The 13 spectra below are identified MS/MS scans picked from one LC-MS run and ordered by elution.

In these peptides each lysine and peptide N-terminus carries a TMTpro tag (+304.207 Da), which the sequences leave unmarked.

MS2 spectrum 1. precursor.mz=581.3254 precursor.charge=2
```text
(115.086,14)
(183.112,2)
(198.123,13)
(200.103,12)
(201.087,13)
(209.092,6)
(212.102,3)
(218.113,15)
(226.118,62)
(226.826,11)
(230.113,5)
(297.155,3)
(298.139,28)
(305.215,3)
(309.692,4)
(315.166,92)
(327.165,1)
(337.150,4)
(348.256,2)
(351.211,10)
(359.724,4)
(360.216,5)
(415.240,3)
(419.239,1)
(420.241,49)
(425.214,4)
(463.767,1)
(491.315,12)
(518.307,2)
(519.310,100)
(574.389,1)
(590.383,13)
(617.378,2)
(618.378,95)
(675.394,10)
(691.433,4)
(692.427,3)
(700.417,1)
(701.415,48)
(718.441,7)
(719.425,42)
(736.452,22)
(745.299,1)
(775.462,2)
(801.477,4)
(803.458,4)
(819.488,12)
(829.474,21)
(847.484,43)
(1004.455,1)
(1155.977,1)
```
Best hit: DVVTQPQA, probability 99%
Elemental formula: C44[13C]7H85N11[15N]2O17 | Explained intensity: 84% | Observed mass: 1160.636 Da
Ions assigned: 218.113 [y2 +QA], 315.166 [y3 +P], 420.241 [b1 +D], 519.310 [b2 +V], 618.378 [b3 +V], 719.425 [b4 +T], 847.484 [b5 +Q], 200.103 [y2-H2O], 201.087 [y2-NH3], 297.155 [y3-H2O], 298.139 [y3-NH3], 425.214 [y4-H2O], 701.415 [b4-H2O], 829.474 [b5-H2O], 491.315 [a2], 590.383 [a3], 691.433 [a4], 819.488 [a5], 198.123 [int. QP-CO], 212.102 [int. TQ-H2O], 226.118 [int. QP], 230.113 [int. TQ], 327.165 [int. TQP], 305.215 [cleaved tag]

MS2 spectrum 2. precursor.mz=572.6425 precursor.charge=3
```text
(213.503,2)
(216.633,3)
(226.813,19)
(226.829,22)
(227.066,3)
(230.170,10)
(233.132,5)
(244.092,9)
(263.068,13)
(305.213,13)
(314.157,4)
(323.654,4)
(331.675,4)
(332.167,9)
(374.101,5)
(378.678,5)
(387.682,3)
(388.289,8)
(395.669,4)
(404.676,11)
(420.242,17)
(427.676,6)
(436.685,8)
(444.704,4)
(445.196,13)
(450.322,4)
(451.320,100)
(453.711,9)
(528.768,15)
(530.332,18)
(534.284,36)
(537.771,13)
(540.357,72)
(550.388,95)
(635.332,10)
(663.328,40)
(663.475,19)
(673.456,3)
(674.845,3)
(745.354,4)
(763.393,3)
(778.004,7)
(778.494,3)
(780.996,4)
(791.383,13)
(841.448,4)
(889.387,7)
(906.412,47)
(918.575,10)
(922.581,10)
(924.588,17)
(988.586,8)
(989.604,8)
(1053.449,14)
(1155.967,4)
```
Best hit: DNEQDM[Oxidation]IVK, probability 99%
Elemental formula: C60[13C]14H124N14[15N]4O25S | Explained intensity: 54% | Observed mass: 1714.906 Da
Ions assigned: 451.320 [y1 +K], 550.388 [y2 +V], 663.475 [y3 +I], 420.242 [b1 +D], 534.284 [b2 +N], 663.328 [b3 +E], 791.383 [b4 +Q], 906.412 [b5 +D], 1053.449 [b6 +M[Oxidation]], 889.387 [b5-NH3], 635.332 [a3], 763.393 [a4], 244.092 [int. NE], 263.068 [int. DM[Oxidation]], 305.213 [cleaved tag]

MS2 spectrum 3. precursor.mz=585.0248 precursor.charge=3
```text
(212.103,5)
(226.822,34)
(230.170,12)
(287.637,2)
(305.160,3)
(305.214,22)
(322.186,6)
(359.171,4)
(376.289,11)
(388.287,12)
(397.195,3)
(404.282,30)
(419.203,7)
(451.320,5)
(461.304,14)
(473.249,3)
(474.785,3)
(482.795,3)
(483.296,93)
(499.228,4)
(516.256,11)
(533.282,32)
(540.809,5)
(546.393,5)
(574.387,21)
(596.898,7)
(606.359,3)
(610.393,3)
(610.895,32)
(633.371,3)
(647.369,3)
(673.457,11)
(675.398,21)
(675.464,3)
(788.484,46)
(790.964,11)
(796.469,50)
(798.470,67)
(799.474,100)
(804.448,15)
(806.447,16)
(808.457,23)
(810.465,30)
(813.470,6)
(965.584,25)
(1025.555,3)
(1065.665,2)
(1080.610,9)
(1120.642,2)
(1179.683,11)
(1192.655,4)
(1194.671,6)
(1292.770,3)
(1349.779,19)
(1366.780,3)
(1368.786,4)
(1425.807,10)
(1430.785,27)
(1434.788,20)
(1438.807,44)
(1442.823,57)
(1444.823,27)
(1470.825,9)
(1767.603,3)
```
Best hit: VGLVDKPNFR, probability 99%
Elemental formula: C68[13C]14H135N17[15N]4O20 | Explained intensity: 41% | Observed mass: 1752.053 Da
Ions assigned: 322.186 [y2 +FR], 533.282 [y4 +PN], 965.584 [y5 +K], 483.296 [y5^2+], 1080.610 [y6 +D], 540.809 [y6^2+], 1179.683 [y7 +V], 1292.770 [y8 +L], 1349.779 [y9 +G], 675.398 [y9^2+], 404.282 [b1 +V], 461.304 [b2 +G], 574.387 [b3 +L], 673.457 [b4 +V], 788.484 [b5 +D], 610.895 [b6^2+ +K], 305.160 [y2-NH3], 419.203 [y3-NH3], 516.256 [y4-NH3], 474.785 [y5-NH3^2+], 376.289 [a1], 546.393 [a3], 359.171 [int. PNF], 305.214 [cleaved tag]

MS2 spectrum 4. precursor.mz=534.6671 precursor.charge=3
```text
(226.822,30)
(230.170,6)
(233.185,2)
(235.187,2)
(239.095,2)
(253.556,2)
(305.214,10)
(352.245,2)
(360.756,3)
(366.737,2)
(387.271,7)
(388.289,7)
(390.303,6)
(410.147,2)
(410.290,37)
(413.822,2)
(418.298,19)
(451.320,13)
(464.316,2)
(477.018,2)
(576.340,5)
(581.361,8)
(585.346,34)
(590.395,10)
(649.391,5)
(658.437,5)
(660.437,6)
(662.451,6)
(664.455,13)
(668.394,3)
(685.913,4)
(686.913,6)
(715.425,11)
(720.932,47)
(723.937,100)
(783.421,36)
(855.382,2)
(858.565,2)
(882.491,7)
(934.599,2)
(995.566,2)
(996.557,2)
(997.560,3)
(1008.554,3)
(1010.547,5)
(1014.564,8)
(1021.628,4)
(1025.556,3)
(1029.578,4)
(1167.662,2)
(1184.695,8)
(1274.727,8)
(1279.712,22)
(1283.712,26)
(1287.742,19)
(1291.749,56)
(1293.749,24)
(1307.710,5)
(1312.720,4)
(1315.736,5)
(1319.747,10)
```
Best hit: IYSDVLRK, probability 99%
Elemental formula: C61[13C]14H126N14[15N]4O19 | Explained intensity: 26% | Observed mass: 1600.979 Da
Ions assigned: 451.320 [y1 +K], 360.756 [y3^2+ +LR], 410.290 [y4^2+ +V], 934.599 [y5 +D], 1021.628 [y6 +S], 1184.695 [y7 +Y], 418.298 [b1 +I], 581.361 [b2 +Y], 668.394 [b3 +S], 783.421 [b4 +D], 882.491 [b5 +V], 995.566 [b6 +L], 576.340 [b7^2+ +R], 590.395 [y2-NH3], 352.245 [y3-NH3^2+], 1167.662 [y7-NH3], 390.303 [a1], 305.214 [cleaved tag]

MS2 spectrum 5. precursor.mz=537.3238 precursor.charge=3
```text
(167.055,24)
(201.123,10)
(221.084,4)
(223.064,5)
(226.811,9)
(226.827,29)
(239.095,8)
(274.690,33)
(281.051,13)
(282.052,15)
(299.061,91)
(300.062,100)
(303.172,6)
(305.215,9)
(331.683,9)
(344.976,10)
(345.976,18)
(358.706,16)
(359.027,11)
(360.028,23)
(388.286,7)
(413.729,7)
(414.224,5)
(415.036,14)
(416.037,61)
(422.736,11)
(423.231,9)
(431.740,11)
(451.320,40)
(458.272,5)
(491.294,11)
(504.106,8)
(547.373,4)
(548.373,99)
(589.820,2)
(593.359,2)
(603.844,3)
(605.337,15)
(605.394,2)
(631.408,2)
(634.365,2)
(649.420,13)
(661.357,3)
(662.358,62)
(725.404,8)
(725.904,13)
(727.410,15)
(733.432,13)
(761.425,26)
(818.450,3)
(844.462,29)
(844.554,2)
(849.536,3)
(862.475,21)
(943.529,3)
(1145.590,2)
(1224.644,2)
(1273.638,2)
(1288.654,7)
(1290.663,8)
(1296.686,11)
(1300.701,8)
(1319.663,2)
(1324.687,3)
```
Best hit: WNGVTVTPK, probability 99%
Elemental formula: C62[13C]14H122N14[15N]4O19 | Explained intensity: 37% | Observed mass: 1608.950 Da
Ions assigned: 451.320 [y1 +K], 548.373 [y2 +P], 274.690 [y2^2+], 649.420 [y3 +T], 849.536 [y5 +TV], 491.294 [b1 +W], 605.337 [b2 +N], 662.358 [b3 +G], 761.425 [b4 +V], 862.475 [b5 +T], 631.408 [y3-H2O], 844.462 [b5-H2O], 943.529 [b6-H2O], 634.365 [a3], 733.432 [a4], 305.215 [cleaved tag]

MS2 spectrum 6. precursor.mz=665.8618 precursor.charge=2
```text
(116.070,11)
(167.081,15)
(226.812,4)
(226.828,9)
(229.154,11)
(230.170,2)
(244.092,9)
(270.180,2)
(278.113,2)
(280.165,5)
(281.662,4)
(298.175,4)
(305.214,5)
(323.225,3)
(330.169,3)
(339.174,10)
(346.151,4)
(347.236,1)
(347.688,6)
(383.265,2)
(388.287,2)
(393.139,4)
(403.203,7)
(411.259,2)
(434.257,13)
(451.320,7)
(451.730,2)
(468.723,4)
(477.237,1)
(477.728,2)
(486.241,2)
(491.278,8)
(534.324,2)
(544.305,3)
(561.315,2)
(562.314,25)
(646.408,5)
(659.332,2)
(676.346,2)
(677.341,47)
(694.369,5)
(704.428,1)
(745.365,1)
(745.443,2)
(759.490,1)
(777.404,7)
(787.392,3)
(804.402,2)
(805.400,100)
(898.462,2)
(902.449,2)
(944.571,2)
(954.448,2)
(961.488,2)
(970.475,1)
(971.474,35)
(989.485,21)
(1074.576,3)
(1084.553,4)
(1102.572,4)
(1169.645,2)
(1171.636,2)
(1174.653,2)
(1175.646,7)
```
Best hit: EGADQPSILP, probability 99%
Elemental formula: C52[13C]7H96N12[15N]2O20 | Explained intensity: 70% | Observed mass: 1329.709 Da
Ions assigned: 116.070 [y1 +P], 229.154 [y2 +L], 434.257 [b1 +E], 491.278 [b2 +G], 562.314 [b3 +A], 677.341 [b4 +D], 805.400 [b5 +Q], 902.449 [b6 +P], 989.485 [b7 +S], 1102.572 [b8 +I], 411.259 [y4-H2O], 544.305 [b3-H2O], 659.332 [b4-H2O], 787.392 [b5-H2O], 971.474 [b7-H2O], 1084.553 [b8-H2O], 534.324 [a3], 777.404 [a5], 961.488 [a7], 1074.576 [a8], 244.092 [int. DQ], 280.165 [int. PSI-H2O], 298.175 [int. PSI], 305.214 [cleaved tag]

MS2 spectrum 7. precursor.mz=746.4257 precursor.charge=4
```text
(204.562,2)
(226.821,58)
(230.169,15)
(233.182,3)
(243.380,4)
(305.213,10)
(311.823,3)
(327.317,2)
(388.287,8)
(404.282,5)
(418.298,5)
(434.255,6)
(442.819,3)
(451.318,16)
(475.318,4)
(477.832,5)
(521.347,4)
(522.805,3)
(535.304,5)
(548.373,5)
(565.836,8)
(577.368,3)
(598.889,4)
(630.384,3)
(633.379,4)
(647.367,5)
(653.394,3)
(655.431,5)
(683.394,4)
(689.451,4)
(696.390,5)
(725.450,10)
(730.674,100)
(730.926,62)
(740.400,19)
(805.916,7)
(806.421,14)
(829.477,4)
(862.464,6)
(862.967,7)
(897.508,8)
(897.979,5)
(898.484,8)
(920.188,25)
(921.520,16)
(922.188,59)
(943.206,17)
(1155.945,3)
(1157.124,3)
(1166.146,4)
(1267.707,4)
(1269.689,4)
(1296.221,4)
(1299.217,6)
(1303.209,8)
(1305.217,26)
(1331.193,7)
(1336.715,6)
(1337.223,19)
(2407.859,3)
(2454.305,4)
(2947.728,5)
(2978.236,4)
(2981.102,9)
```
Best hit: ETYKYADMLAM[Oxidation]SAKK, probability 90%
Elemental formula: C109[13C]28H224N22[15N]8O37S2 | Explained intensity: 16% | Observed mass: 2981.674 Da
Ions assigned: 451.318 [y1 +K], 477.832 [y3^2+ +AK], 521.347 [y4^2+ +S], 630.384 [y6^2+ +AM[Oxidation]], 434.255 [b1 +E], 535.304 [b2 +T], 565.836 [b4^2+ +YK], 647.367 [b5^2+ +Y], 740.400 [b7^2+ +AD], 805.916 [b8^2+ +M], 862.464 [b9^2+ +L], 897.979 [b10^2+ +A], 305.213 [cleaved tag], 862.967 [b9^2+ iso1], 898.484 [b10^2+ iso1]

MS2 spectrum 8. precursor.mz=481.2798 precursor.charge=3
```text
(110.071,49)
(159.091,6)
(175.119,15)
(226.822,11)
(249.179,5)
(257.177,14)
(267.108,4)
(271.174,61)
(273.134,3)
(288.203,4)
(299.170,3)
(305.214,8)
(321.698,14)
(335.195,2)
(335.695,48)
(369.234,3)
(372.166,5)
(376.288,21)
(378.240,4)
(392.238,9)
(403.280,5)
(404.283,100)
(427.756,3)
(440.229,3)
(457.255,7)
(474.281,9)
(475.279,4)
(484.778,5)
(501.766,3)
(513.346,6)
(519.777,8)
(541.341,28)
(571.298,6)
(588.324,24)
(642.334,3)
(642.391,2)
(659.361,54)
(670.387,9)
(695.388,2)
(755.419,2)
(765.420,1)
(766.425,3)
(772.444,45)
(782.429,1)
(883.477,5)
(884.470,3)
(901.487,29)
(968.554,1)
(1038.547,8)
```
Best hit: VHELANWLR, probability 99%
Elemental formula: C60[13C]7H105N17[15N]2O16 | Explained intensity: 89% | Observed mass: 1440.818 Da
Ions assigned: 175.119 [y1 +R], 288.203 [y2 +L], 474.281 [y3 +W], 588.324 [y4 +N], 659.361 [y5 +A], 772.444 [y6 +L], 901.487 [y7 +E], 1038.547 [y8 +H], 519.777 [y8^2+], 404.283 [b1 +V], 541.341 [b2 +H], 271.174 [b2^2+], 670.387 [b3 +E], 335.695 [b3^2+], 392.238 [b4^2+ +L], 427.756 [b5^2+ +A], 968.554 [b6 +N], 484.778 [b6^2+], 457.255 [y3-NH3], 571.298 [y4-NH3], 642.334 [y5-NH3], 755.419 [y6-NH3], 883.477 [y7-H2O], 884.470 [y7-NH3], 376.288 [a1], 513.346 [a2], 642.391 [a3], 475.279 [precursor-H2O^3+], 267.108 [int. HE], 299.170 [int. LAN], 372.166 [int. ANW], 110.071 [immonium H], 159.091 [immonium W], 305.214 [cleaved tag]

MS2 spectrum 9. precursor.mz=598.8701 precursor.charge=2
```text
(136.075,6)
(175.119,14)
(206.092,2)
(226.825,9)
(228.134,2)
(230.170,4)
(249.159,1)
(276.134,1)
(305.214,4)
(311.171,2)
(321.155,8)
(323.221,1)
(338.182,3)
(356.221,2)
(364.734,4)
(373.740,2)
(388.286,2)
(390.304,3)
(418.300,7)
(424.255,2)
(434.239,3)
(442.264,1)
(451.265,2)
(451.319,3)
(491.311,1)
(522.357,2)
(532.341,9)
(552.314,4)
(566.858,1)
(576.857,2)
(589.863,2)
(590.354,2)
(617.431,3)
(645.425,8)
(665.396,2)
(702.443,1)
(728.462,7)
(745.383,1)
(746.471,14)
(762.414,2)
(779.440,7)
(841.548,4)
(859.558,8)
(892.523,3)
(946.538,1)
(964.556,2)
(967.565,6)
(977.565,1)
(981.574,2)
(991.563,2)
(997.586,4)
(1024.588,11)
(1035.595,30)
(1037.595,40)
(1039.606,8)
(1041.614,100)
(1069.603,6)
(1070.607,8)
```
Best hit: INLTLYR, probability 99%
Elemental formula: C49[13C]7H94N12[15N]2O14 | Explained intensity: 32% | Observed mass: 1195.726 Da
Ions assigned: 175.119 [y1 +R], 338.182 [y2 +Y], 451.265 [y3 +L], 552.314 [y4 +T], 665.396 [y5 +L], 779.440 [y6 +N], 418.300 [b1 +I], 532.341 [b2 +N], 645.425 [b3 +L], 746.471 [b4 +T], 859.558 [b5 +L], 321.155 [y2-NH3], 434.239 [y3-NH3], 762.414 [y6-NH3], 728.462 [b4-H2O], 841.548 [b5-H2O], 390.304 [a1], 617.431 [a3], 589.863 [precursor-H2O^2+], 590.354 [precursor-NH3^2+], 442.264 [int. NLTL], 136.075 [immonium Y], 305.214 [cleaved tag]

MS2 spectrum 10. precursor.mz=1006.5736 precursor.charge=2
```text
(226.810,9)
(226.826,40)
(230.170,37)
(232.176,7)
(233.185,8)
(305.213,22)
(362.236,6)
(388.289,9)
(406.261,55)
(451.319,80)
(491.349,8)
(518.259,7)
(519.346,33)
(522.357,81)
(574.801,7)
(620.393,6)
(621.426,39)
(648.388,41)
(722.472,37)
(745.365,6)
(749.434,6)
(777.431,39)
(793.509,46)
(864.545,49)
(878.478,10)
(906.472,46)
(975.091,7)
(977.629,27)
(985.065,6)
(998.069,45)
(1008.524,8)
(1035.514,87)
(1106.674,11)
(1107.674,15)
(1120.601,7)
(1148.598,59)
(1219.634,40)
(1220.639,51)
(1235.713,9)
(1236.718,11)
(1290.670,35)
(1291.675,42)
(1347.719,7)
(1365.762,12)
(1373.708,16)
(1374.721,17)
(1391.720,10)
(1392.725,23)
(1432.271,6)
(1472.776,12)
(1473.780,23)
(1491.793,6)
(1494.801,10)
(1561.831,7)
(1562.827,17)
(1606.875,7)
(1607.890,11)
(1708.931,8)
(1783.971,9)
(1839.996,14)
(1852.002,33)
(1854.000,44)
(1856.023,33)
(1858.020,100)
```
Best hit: TLEEEEIAATVAK, probability 99%
Elemental formula: C76[13C]14H152N16[15N]4O30 | Explained intensity: 67% | Observed mass: 2011.133 Da
Ions assigned: 451.319 [y1 +K], 522.357 [y2 +A], 621.426 [y3 +V], 722.472 [y4 +T], 793.509 [y5 +A], 864.545 [y6 +A], 977.629 [y7 +I], 1106.674 [y8 +E], 1235.713 [y9 +E], 1606.875 [y12 +LEE], 406.261 [b1 +T], 519.346 [b2 +L], 648.388 [b3 +E], 777.431 [b4 +E], 906.472 [b5 +E], 1035.514 [b6 +E], 1148.598 [b7 +I], 1219.634 [b8 +A], 1290.670 [b9 +A], 1391.720 [b10 +T], 1561.831 [b12 +VA], 1347.719 [y10-NH3], 1373.708 [b10-H2O], 1472.776 [b11-H2O], 491.349 [a2], 620.393 [a3], 749.434 [a4], 878.478 [a5], 1120.601 [a7], 305.213 [cleaved tag], 1107.674 [y8 iso1], 1220.639 [b8 iso1], 1236.718 [y9 iso1], 1291.675 [b9 iso1], 1374.721 [b10-H2O iso1], 1607.890 [y12 iso1]

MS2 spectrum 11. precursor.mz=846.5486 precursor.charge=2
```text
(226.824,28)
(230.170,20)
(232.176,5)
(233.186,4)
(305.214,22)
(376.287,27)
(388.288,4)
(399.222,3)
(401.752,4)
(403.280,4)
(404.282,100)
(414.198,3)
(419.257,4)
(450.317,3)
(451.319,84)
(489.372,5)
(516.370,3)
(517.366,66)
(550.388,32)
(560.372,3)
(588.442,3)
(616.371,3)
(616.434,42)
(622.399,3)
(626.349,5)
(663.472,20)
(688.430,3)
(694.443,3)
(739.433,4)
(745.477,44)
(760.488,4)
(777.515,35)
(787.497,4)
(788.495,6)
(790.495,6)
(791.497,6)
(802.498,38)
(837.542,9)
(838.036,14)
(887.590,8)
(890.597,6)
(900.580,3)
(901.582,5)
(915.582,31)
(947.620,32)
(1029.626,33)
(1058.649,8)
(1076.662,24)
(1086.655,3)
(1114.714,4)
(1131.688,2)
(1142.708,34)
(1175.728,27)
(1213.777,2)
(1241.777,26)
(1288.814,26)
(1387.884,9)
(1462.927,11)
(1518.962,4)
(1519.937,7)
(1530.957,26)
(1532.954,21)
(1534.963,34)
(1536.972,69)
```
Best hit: VIVEGINLVK, probability 99%
Elemental formula: C66[13C]14H140N14[15N]4O20 | Explained intensity: 72% | Observed mass: 1691.083 Da
Ions assigned: 451.319 [y1 +K], 550.388 [y2 +V], 663.472 [y3 +L], 777.515 [y4 +N], 890.597 [y5 +I], 947.620 [y6 +G], 1076.662 [y7 +E], 1175.728 [y8 +V], 1288.814 [y9 +I], 404.282 [b1 +V], 517.366 [b2 +I], 616.434 [b3 +V], 745.477 [b4 +E], 802.498 [b5 +G], 915.582 [b6 +I], 1029.626 [b7 +N], 1142.708 [b8 +L], 1241.777 [b9 +V], 760.488 [y4-NH3], 1058.649 [y7-H2O], 376.287 [a1], 489.372 [a2], 588.442 [a3], 887.590 [a6], 1114.714 [a8], 1213.777 [a9], 837.542 [precursor-H2O^2+], 838.036 [precursor-NH3^2+], 399.222 [int. IVEG], 414.198 [int. EGIN], 305.214 [cleaved tag]

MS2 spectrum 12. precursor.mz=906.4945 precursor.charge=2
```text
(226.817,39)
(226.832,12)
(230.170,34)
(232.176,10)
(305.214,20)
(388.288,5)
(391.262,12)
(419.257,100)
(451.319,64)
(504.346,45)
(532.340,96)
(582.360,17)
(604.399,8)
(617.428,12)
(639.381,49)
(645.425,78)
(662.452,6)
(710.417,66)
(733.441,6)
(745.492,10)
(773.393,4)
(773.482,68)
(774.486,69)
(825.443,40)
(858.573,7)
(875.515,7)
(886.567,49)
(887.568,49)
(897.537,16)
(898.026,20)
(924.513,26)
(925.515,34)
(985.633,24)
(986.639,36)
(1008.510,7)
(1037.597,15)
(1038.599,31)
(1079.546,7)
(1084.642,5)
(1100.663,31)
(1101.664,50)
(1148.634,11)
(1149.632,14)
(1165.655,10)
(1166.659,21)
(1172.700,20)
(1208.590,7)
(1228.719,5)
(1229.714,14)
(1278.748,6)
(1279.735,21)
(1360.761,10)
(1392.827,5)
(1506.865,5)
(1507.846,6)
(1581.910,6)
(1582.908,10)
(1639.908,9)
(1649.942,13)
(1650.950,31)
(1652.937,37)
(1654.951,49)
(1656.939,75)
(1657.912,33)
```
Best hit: SLVEAAFSQLSAER, probability 90%
Elemental formula: C73[13C]7H131N19[15N]2O26 | Explained intensity: 4% | Observed mass: 1810.974 Da
Ions assigned: 1008.510 [y9], 1079.546 [y10 +A], 1208.590 [y11 +E], 604.399 [b3 +SLV], 733.441 [b4 +E], 875.515 [b6 +AA], 305.214 [cleaved tag]
Looks chimeric with: NIIQLVDAGMK, charge 2, m/z 905.54; its peaks: 451.319 [y1], 532.340 [b2], 582.360 [y2], 639.381 [y3], 645.425 [b3], 710.417 [y4], 773.482 [b4], 825.443 [y5], 886.567 [b5], 924.513 [y6], 985.633 [b6], 1037.597 [y7], 1100.663 [b7], 1165.655 [y8], 1228.719 [b9], 1278.748 [y9]

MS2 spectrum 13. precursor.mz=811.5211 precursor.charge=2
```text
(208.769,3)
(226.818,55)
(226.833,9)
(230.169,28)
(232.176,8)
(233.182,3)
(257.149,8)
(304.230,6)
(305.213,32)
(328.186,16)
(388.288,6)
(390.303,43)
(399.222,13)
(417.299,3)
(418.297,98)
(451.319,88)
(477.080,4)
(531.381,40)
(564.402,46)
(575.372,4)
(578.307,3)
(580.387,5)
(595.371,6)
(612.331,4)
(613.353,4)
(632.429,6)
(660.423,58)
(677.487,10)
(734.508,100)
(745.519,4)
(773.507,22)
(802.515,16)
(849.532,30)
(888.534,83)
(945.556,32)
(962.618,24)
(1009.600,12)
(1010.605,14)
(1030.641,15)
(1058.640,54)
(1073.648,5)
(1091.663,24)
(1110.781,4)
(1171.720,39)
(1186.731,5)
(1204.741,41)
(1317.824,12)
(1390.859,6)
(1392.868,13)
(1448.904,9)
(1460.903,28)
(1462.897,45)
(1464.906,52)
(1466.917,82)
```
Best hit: ILELDGLLK, probability 99%
Elemental formula: C63[13C]14H134N12[15N]4O20 | Explained intensity: 67% | Observed mass: 1621.028 Da
Ions assigned: 451.319 [y1 +K], 564.402 [y2 +L], 677.487 [y3 +L], 734.508 [y4 +G], 849.532 [y5 +D], 962.618 [y6 +L], 1091.663 [y7 +E], 1204.741 [y8 +L], 418.297 [b1 +I], 531.381 [b2 +L], 660.423 [b3 +E], 773.507 [b4 +L], 888.534 [b5 +D], 945.556 [b6 +G], 1058.640 [b7 +L], 1171.720 [b8 +L], 1073.648 [y7-H2O], 1186.731 [y8-H2O], 390.303 [a1], 632.429 [a3], 1030.641 [a7], 802.515 [precursor-H2O^2+], 399.222 [int. LDGL], 305.213 [cleaved tag]

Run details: Enzymatic digestion was performed using trypsin. MS/MS acquired on Orbitrap Fusion Lumos.